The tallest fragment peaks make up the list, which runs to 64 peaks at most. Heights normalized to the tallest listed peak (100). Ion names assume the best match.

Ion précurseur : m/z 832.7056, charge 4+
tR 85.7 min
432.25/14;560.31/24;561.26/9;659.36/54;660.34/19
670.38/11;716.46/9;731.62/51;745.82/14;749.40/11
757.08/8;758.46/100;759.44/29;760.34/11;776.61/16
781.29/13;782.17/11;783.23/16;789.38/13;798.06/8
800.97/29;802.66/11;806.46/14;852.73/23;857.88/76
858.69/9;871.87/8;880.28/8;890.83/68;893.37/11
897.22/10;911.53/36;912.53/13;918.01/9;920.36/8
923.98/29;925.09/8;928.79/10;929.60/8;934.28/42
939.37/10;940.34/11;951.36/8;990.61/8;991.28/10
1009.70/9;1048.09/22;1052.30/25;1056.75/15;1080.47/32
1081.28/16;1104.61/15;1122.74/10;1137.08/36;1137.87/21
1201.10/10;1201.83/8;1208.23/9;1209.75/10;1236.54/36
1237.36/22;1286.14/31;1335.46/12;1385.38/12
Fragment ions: y3 432.25, y4 560.31, y4 isotope 561.26, y5 659.36, y5 isotope 660.34, b6 670.38, b13 2+ 731.62, y6 758.46, y6 isotope 759.44, y15 2+ 852.73, b8 911.53, b8 isotope 912.53, y16 2+ 934.28, y17 2+ or b9-H2O 990.61, y9 1056.75, b19 2+ 1080.47, b10-NH3 or y19 2+ 1104.61, b20 2+ 1137.08, b22 2+ 1236.54, b23 2+ 1286.14, b24 2+ 1335.46
Interpretation: SPQEEVLQPLINLYGLLH[Carbamidomethyl]GLQAVVVQQER
Posterior probability: 70%
Other candidates: something else [30%]

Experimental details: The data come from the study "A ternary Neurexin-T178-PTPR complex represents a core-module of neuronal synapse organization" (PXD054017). Species listed for the study: Mus musculus and Rattus norvegicus. Digestion: trypsin. Fragment m/z values are accurate only to about 0.5.